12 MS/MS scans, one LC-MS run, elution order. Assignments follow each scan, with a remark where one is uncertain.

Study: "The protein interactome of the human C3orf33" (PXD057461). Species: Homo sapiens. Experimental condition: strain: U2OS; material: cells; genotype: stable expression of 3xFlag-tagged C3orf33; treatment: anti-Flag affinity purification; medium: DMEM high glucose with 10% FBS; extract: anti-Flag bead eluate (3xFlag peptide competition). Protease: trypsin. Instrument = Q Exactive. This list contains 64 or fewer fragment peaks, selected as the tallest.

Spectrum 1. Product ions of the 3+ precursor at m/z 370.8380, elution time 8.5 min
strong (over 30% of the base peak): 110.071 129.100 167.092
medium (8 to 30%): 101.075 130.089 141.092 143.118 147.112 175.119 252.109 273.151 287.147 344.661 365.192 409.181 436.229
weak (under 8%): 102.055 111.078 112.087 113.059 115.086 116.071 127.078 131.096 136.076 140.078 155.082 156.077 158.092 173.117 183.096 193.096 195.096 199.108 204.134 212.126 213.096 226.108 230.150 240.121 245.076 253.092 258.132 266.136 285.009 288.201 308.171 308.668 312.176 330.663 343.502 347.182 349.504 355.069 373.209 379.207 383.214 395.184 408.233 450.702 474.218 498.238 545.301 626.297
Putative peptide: H(cam)GLAHDEM(ox)K, probability 0.35 / (cam)-HGLAHDEM(ox)K, probability 0.35
Localization is not certain.
Ion assignments, assuming the first:
mz,ion
102.06,imm. E
110.07,imm. H
129.10,y1-H2O
147.11,y1
167.09,a1
230.15,y2-CH4SO
245.08,internal DE
252.11,b2
253.09,internal HD
287.15,b5^2
344.66,b6^2
347.18,b3-H2O
349.50,p-CH4SO^3
365.19,b3
379.21,internal GLAH
408.23,a4
409.18,b7^2
436.23,b4
474.22,y4-CH4SO

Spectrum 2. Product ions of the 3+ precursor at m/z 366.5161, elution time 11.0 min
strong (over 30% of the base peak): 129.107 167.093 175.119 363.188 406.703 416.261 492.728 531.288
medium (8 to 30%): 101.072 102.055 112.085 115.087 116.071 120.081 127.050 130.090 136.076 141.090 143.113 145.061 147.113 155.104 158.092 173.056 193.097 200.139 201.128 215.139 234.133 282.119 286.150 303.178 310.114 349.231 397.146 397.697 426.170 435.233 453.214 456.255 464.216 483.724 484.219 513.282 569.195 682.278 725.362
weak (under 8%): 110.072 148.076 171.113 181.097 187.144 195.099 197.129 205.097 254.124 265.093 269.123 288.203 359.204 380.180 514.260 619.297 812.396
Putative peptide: LGDSH(cam)DLQR, probability 0.75
Ion assignments:
mz,ion
101.07,imm. Q
110.07,imm. H
145.06,internal GD-CO
158.09,y1-NH3
171.11,b2
173.06,internal GD
175.12,y1
254.12,internal SH(cam)-CO
282.12,internal SH(cam)
286.15,y2-NH3
303.18,y2
310.11,internal H(cam)D
363.19,y5^2
397.15,internal DSH(cam)
397.70,y6-H2O^2
406.70,y6^2
416.26,y3
453.21,b8-H2O^2
464.22,y7^2
483.72,y8-H2O^2
484.22,y8-NH3^2
492.73,y8^2
513.28,y4-H2O
514.26,y4-NH3
531.29,y4
682.28,b6
725.36,y5
812.40,y6

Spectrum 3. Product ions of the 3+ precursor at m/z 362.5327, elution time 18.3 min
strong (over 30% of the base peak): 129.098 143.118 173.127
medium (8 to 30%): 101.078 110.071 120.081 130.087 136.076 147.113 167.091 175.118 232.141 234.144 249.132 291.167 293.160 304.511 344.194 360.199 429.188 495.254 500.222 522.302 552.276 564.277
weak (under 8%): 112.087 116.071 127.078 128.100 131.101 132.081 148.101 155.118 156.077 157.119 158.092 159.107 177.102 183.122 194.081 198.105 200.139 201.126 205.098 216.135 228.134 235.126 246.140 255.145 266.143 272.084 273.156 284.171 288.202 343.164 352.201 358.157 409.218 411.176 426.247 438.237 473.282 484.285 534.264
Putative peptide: AYH(cam)AILQGR, probability 0.80 / (cam)-AYHAILQGR, probability 0.10
Localization is not certain.
Ion assignments, assuming the first:
mz,ion
110.07,imm. H
112.09,imm. R-NH3
136.08,imm. Y
158.09,y1-NH3
175.12,y1
232.14,y2
360.20,y3
411.18,b3-H2O
426.25,y7^2
429.19,b3
473.28,y4
500.22,b4

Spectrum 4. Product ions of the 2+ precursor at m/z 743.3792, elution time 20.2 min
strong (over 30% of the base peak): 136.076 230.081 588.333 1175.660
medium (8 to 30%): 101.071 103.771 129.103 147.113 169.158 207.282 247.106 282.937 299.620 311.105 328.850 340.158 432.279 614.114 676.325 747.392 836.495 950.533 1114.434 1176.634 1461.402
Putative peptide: YM(ox)PQNPH(cam)IIATK, probability 0.40
Ion assignments:
mz,ion
101.07,imm. Q
129.10,y1-H2O
136.08,imm. Y
147.11,y1
247.11,b2-CH4SO
311.11,b2
340.16,internal PQN
432.28,y4
588.33,y10^2
836.50,y7
950.53,y8
1175.66,y10

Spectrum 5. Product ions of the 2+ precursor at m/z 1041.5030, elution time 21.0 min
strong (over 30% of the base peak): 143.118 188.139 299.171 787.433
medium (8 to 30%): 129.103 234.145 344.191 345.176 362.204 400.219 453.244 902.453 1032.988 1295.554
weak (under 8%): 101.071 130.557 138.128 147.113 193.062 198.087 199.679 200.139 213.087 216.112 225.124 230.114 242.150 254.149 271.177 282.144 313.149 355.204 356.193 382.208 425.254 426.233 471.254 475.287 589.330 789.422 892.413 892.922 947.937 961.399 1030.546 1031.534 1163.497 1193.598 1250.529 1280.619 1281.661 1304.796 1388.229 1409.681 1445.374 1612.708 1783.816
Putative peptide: (cam)-LQTASDESYKDPTNIQSK, probability 0.70
Ion assignments:
mz,ion
101.07,imm. Q
129.10,y1-H2O
143.12,a1
147.11,y1
213.09,internal DP
230.11,internal QT
234.15,y2
242.15,internal IQ
271.18,a2
282.14,b2-NH3
299.17,b2
313.15,internal PTN
344.19,y3-H2O
345.18,y3-NH3
356.19,internal NIQ
362.20,y3
382.21,b3-H2O
400.22,b3
426.23,internal PTNI
453.24,b4-H2O
471.25,b4
475.29,y4
589.33,y5
787.43,y7
892.41,y16^2
892.92,y16^2+i
902.45,y8
947.94,y17-NH3^2
1030.55,y9
1032.99,p-NH3^2
1193.60,y10
1295.55,b11
1409.68,y12
1783.82,y16

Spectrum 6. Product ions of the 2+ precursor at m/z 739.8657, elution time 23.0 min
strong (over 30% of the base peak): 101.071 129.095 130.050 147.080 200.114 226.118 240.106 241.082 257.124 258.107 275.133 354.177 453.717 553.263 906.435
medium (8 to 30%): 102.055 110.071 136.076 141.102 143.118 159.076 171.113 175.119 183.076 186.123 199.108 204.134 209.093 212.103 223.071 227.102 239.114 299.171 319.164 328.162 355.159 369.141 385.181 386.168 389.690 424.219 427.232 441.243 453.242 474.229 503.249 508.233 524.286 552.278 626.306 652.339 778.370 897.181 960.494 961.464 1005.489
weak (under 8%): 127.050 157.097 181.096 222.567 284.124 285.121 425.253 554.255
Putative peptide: (cam)-APEPTPQQVAQQQ, probability 0.70
Ion assignments:
mz,ion
101.07,a1
102.06,imm. E
130.05,y1-NH3
226.12,b2
257.12,y2-H2O
258.11,y2-NH3
275.13,y2
299.17,internal QVA
328.16,internal AQQ
354.18,internal PQQ
355.16,b3
385.18,y3-H2O
386.17,y3-NH3
424.22,internal PTPQ
427.23,internal QQVA
453.24,internal PQQV
474.23,y4
552.28,internal PTPQQ
553.26,b5
652.34,internal PQQVAQ
778.37,b7
906.44,b8
1005.49,b9

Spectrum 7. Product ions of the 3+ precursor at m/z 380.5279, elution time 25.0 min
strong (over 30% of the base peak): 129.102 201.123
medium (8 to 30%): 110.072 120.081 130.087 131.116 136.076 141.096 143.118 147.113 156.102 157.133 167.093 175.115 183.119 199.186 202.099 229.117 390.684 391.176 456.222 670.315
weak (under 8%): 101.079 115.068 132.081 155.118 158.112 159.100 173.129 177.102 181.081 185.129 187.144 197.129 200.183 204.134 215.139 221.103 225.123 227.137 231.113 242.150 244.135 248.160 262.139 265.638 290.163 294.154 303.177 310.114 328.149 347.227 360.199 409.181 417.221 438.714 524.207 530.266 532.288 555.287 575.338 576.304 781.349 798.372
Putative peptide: DILQDVH(cam)DK, probability 0.75
Ion assignments:
mz,ion
110.07,imm. H
129.10,y1-H2O
130.09,y1-NH3
147.11,y1
201.12,a2
229.12,b2
262.14,y2
390.68,y6-H2O^2
391.18,y6-NH3^2
409.18,internal DVH(cam)
456.22,y3
524.21,internal DVH(cam)D
555.29,y4
670.32,y5
781.35,y6-NH3
798.37,y6

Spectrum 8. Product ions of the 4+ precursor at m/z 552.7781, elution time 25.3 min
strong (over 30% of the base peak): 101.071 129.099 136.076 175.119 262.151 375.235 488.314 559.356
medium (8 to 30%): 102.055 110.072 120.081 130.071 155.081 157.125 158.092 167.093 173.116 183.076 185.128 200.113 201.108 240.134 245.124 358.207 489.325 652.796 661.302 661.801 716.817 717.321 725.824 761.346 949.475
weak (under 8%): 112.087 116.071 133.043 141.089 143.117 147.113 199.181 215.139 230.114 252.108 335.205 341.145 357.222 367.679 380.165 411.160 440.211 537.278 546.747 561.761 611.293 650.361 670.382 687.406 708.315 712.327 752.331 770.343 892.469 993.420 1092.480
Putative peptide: EAEKLESEH(cam)PDQAQAILSR, probability 0.20 / (cam)-EAEKLESEHPDQAQAILSR, probability 0.05
Localization is not certain.
Ion assignments, assuming the first:
mz,ion
101.07,imm. Q
102.06,a1
110.07,imm. H
112.09,imm. R-NH3
158.09,y1-NH3
175.12,y1
183.08,b2-H2O
185.13,internal AI
245.12,y2-NH3
262.15,y2
335.21,y6-H2O^2
341.15,internal PDQ
357.22,y3-H2O
358.21,y3-NH3
375.24,y3
411.16,internal SEH(cam)
440.21,b4-H2O
488.31,y4
546.75,b9-H2O^2
559.36,y5
652.80,b11-H2O^2
661.80,b11^2
670.38,y6-NH3
687.41,y6
716.82,b12-H2O^2
717.32,b12-NH3^2
725.82,b12^2
752.33,b13-H2O^2
761.35,b13^2
1092.48,b9-H2O

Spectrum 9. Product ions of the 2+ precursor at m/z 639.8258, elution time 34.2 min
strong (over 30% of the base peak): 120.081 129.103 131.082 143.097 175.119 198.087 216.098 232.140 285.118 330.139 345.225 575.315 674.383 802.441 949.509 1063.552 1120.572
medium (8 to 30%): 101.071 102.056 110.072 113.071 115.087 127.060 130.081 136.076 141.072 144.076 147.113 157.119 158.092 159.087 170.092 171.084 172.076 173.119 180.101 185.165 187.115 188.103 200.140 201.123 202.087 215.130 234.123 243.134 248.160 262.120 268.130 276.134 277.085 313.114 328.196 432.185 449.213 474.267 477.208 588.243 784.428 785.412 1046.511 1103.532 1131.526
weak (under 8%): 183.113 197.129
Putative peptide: (cam)-TGNFQVTELGR, probability 0.85
Bonds covered: 10 of 10
Ion assignments:
mz,ion
101.07,imm. Q
102.06,imm. E
120.08,imm. F
131.08,a1
158.09,y1-NH3
175.12,y1
183.11,internal VT-H2O
188.10,a2
198.09,b2-H2O
201.12,internal VT
216.10,b2
232.14,y2
234.12,internal NF-CO
243.13,internal EL
262.12,internal NF
276.13,internal FQ
313.11,b3-NH3
328.20,y3-NH3
330.14,b3
345.23,y3
449.21,a4
474.27,y4
477.21,b4
575.32,y5
588.24,b5-NH3
674.38,y6
784.43,y7-H2O
785.41,y7-NH3
802.44,y7
949.51,y8
1063.55,y9
1120.57,y10

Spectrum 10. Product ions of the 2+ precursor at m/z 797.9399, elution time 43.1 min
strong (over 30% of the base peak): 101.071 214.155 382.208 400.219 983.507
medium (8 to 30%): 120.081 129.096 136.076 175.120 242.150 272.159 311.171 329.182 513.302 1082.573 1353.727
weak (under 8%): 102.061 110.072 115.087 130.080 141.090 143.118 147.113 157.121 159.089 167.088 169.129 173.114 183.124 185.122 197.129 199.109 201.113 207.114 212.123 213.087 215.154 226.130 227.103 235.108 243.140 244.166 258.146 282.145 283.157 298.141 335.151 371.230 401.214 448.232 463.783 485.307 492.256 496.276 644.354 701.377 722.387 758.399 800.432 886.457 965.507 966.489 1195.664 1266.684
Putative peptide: (cam)-AISALVPQGGPVLC(cam)R, probability 0.70
Ion assignments:
mz,ion
101.07,a1
175.12,y1
197.13,internal VP
214.16,a2
242.15,b2
272.16,internal ISA
311.17,b3-H2O
329.18,b3
335.15,y2
371.23,internal SALV
382.21,b4-H2O
400.22,b4
448.23,y3
485.31,a5
492.26,y9^2
513.30,b5
644.35,y5
701.38,y6
758.40,y7
886.46,y8
966.49,y9-NH3
983.51,y9
1082.57,y10
1195.66,y11
1266.68,y12
1353.73,y13

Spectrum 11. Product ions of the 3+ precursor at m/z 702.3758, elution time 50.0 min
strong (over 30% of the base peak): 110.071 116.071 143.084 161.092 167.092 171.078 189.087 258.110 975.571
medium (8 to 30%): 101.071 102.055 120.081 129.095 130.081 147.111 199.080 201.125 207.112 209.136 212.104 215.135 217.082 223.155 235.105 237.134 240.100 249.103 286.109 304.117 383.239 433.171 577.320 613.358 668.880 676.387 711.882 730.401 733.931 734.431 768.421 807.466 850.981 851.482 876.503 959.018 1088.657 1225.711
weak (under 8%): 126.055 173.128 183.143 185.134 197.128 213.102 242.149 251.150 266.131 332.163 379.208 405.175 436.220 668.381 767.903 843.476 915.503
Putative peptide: STSESFIQHIVSLVH(cam)HVK, probability 0.70
Ion assignments:
mz,ion
101.07,imm. Q
102.06,imm. E
110.07,imm. H
120.08,imm. F
147.11,y1
161.09,a2
171.08,b2-H2O
173.13,internal SL-CO
189.09,b2
201.13,internal SL
207.11,internal SF-CO
217.08,internal SE
223.16,internal HI-CO
235.11,internal SF
237.13,internal HV
242.15,internal IQ
251.15,internal HI
258.11,b3-H2O
379.21,internal IQH
383.24,y3
577.32,y4
613.36,y10^2
668.38,y11-H2O^2
668.88,y11-NH3^2
676.39,y5
733.93,y12^2
734.43,y12^2+i
807.47,y13^2
850.98,y14^2
851.48,y14^2+i
876.50,y7
915.50,y15^2
959.02,y16^2
975.57,y8
1088.66,y9
1225.71,y10

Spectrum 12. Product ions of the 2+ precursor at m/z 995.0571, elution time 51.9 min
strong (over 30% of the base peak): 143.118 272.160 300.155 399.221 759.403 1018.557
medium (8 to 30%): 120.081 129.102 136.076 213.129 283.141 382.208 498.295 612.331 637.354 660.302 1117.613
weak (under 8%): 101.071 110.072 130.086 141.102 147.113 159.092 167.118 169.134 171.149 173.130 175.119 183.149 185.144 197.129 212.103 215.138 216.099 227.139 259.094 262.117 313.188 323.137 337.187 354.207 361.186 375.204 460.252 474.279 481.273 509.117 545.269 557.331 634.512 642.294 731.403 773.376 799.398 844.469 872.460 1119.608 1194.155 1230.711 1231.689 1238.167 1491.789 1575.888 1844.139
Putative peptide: (cam)-IEVVNFLVPNAVYDIVK, probability 0.75
Ion assignments:
mz,ion
120.08,imm. F
129.10,y1-H2O
130.09,y1-NH3
136.08,imm. Y
143.12,a1
147.11,y1
169.13,internal VP-CO
197.13,internal VP
212.10,internal PN
262.12,internal NF
272.16,a2
283.14,internal PNA
300.16,b2
313.19,internal VVN
361.19,internal VNF
375.20,internal NFL
382.21,internal VPNA
399.22,b3
460.25,internal VVNF
498.30,b4
545.27,internal PNAVY
612.33,b5
637.35,y5
660.30,internal PNAVYD
731.40,a6
759.40,b6
1018.56,y9
1117.61,y10
1230.71,y11